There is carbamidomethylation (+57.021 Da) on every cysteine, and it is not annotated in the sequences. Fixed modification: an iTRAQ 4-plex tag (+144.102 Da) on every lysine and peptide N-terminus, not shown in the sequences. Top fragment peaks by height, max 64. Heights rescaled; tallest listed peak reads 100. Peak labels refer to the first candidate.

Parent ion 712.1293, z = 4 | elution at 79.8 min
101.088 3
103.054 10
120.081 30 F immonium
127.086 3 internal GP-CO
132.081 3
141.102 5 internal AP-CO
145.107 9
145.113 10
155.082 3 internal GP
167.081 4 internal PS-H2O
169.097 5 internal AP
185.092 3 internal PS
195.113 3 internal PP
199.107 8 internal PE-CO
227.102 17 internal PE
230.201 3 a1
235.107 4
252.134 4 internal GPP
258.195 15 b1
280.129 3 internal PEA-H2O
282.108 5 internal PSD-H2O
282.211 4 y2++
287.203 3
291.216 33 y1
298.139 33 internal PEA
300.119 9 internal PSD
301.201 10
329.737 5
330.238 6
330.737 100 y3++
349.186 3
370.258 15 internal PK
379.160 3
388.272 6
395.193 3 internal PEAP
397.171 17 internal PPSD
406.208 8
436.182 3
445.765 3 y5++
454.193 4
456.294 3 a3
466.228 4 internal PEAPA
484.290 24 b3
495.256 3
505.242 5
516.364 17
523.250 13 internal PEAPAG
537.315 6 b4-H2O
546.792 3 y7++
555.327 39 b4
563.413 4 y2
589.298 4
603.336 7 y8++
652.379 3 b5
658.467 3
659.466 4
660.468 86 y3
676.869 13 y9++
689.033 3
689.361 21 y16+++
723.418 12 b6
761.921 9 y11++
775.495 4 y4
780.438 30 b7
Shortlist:
1. IPEAPAGPPSDFGLFLSDDDPKK | 99%
Modified residues: only the fixed ones
Elemental formula: C122[13C]9H201N28[15N]3O39
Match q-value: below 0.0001
Taxon: Homo sapiens
Measured neutral mass: 2844.488 Da

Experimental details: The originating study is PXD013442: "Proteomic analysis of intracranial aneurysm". Species sampled: Homo sapiens. Pooled tissue disrupted in liquid nitrogen, lysed in 0.5% SDS/100 mM TEAB, BCA assay; serum pooled and depleted with MARS-14 column; iTRAQ labelling; LC-MS/MS on LTQ Orbitrap. Conditions of this sample: material: brain vessel tissue; groups in itraq mix: control and three intracranial aneurysm subgroups (pooled). Proteins were digested with trypsin. Fragment spectra were generated by HCD and measured on LTQ Orbitrap.